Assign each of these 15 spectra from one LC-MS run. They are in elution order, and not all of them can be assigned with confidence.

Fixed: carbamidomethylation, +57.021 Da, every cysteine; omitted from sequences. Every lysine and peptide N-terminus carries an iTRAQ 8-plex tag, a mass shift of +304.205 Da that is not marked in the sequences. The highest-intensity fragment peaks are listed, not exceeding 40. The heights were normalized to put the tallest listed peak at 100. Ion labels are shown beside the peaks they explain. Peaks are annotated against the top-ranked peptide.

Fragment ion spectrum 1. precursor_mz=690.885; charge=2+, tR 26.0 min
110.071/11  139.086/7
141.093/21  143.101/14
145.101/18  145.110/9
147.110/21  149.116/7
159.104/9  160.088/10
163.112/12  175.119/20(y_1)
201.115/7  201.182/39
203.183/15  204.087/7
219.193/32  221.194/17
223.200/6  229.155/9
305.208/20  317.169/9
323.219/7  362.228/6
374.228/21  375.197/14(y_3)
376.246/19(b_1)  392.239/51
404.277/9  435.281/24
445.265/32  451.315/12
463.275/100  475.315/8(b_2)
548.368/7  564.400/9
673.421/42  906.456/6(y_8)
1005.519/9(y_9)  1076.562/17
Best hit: AVITTTDAER - 70%

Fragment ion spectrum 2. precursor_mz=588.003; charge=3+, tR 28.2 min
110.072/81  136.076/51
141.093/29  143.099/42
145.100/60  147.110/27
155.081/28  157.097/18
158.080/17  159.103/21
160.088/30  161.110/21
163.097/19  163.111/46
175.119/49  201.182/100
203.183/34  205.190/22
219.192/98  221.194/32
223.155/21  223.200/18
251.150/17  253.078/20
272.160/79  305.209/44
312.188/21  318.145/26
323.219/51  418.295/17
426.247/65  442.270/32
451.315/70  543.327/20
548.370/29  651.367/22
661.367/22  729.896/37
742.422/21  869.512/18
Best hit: unidentified

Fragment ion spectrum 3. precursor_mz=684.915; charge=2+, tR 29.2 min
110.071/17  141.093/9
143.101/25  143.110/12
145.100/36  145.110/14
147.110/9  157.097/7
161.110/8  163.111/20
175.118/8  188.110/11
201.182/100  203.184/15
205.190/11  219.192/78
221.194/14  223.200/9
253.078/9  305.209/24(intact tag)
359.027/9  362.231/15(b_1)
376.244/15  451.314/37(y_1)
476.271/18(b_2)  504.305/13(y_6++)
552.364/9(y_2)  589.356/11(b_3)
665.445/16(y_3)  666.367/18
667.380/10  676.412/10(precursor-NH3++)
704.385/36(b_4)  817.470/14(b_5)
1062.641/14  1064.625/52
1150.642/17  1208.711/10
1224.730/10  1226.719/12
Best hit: GNLDLTK - 90%

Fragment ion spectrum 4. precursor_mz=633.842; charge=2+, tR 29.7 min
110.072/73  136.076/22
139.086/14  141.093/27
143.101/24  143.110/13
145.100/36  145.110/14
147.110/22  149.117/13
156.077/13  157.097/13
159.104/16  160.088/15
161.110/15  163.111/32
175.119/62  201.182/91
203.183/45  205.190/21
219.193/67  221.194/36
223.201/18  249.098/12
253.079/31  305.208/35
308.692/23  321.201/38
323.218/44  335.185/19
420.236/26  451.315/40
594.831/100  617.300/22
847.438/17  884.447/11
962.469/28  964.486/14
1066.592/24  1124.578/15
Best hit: none found

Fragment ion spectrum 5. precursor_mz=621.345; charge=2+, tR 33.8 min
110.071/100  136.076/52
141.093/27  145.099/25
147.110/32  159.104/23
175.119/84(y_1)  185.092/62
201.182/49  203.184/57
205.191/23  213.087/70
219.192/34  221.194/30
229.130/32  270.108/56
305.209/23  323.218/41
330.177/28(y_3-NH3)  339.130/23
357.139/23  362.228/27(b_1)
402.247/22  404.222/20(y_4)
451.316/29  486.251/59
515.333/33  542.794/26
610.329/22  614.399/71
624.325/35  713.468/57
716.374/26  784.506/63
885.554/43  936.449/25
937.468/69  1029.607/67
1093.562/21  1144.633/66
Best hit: GSLFEGATR - 55%

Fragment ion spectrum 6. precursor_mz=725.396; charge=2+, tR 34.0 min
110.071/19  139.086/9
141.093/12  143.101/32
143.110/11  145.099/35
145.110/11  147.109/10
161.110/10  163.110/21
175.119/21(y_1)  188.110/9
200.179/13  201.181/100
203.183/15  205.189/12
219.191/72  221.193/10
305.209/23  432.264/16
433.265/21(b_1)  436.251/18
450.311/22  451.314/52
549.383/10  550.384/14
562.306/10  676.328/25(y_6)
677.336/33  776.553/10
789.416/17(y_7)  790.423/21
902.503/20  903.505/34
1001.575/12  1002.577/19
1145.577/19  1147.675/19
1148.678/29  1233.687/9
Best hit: QVEISELDGR - 25% or MASEFEK - 15%
The evidence is split between these peptides.

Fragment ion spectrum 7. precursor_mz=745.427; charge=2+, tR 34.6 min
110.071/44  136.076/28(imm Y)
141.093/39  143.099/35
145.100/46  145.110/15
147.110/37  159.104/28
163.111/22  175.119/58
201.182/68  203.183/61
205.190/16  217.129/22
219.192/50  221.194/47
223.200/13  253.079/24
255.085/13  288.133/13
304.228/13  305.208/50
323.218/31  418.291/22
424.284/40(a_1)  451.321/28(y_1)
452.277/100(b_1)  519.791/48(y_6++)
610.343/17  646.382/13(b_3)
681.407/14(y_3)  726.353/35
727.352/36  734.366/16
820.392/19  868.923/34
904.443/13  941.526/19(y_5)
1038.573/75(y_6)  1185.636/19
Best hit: FPPYTEK - 60%

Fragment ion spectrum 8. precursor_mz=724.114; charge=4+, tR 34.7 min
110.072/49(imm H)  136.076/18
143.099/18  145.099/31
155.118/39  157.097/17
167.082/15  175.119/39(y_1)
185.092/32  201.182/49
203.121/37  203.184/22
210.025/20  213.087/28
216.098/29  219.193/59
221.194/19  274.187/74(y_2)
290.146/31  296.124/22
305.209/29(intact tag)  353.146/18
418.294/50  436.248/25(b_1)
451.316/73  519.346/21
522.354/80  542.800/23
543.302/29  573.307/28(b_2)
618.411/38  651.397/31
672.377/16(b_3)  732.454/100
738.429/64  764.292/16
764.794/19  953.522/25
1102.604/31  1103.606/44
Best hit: MHVHDGDFKPDFENQVDVR - 40%
Apparently also in the isolation window: LTVNPDTGLSQSEAK, 3+, precursor 723.40. Ions: y_1 451.32, y_2 522.35, b_3 618.41, y_3 651.40, b_4 732.45, y_4 738.43, b_8 1102.60

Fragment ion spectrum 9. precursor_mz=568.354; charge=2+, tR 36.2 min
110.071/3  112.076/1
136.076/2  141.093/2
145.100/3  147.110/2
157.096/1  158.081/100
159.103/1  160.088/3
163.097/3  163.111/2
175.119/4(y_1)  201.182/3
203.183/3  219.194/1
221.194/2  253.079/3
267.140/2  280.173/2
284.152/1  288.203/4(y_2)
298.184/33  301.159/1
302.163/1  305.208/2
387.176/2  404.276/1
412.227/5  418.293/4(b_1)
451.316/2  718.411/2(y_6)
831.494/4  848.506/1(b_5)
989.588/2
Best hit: ITLSEIR - 20% or LTTLDIR - 15%
The evidence is split between these peptides.

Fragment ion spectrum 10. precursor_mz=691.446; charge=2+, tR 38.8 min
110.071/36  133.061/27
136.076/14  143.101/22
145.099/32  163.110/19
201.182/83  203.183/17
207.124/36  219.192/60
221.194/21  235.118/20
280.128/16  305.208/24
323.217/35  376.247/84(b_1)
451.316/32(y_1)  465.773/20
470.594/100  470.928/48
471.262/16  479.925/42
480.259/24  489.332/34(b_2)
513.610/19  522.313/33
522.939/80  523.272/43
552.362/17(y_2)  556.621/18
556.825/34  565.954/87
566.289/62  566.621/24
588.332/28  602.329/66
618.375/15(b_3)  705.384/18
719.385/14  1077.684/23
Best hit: AIELVTK - 30%

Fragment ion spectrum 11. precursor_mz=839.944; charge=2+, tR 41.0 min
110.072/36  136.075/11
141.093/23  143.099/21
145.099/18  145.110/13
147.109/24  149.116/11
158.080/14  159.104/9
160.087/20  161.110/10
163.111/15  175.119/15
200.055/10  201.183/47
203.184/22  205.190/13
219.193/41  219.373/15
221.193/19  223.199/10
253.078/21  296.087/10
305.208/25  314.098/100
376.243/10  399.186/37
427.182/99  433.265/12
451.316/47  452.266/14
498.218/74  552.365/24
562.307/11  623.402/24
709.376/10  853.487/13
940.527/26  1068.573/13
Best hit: no reliable match

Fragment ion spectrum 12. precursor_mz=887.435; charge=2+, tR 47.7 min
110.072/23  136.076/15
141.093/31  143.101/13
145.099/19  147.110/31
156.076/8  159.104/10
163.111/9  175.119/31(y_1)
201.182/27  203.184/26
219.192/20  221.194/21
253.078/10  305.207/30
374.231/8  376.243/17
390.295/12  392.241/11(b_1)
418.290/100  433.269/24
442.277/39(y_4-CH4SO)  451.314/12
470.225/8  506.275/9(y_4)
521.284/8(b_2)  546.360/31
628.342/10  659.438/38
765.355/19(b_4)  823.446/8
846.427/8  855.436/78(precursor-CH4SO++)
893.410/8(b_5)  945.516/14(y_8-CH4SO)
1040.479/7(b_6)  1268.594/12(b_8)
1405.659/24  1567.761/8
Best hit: SEEDQFLDALM(ox)R - 90%

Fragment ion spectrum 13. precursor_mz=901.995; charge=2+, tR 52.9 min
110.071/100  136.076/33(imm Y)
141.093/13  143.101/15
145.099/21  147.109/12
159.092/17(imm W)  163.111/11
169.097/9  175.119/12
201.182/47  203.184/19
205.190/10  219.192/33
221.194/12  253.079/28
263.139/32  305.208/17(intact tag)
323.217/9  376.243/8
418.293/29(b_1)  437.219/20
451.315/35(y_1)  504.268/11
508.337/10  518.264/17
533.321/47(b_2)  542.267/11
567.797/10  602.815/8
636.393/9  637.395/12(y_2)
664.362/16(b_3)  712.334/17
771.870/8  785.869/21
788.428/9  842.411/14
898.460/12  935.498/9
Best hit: LDMPEYLWK - 65%

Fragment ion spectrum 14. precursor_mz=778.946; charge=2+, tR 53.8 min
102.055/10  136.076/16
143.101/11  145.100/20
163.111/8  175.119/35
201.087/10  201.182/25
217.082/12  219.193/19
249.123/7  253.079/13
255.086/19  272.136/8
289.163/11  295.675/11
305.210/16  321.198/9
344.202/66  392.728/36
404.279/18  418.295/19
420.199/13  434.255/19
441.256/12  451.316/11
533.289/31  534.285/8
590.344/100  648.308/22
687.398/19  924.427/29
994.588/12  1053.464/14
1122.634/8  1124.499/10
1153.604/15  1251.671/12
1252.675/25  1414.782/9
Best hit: unassigned

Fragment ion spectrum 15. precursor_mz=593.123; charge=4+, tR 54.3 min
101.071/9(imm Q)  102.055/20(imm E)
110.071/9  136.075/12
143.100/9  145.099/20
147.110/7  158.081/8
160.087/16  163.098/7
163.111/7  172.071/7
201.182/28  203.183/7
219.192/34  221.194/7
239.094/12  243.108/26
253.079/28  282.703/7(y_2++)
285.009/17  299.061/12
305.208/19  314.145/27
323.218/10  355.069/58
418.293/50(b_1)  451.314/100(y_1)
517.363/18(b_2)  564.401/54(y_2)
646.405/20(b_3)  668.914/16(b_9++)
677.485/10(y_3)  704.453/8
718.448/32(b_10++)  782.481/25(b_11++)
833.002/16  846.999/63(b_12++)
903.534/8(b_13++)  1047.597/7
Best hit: IVEPNIRPIVQELLK - 99%

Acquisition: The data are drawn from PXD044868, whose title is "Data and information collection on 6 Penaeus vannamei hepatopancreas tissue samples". The sample comes from Penaeus vannamei. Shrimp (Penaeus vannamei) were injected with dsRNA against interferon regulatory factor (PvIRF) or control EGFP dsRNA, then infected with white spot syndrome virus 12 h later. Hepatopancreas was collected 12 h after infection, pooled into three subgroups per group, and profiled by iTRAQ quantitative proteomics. Experimental condition: material: hepatopancreas; treatment: white spot syndrome virus infection; time: 12 h post infection. Proteins were cut into peptides with trypsin. Data acquired on Q Exactive HF.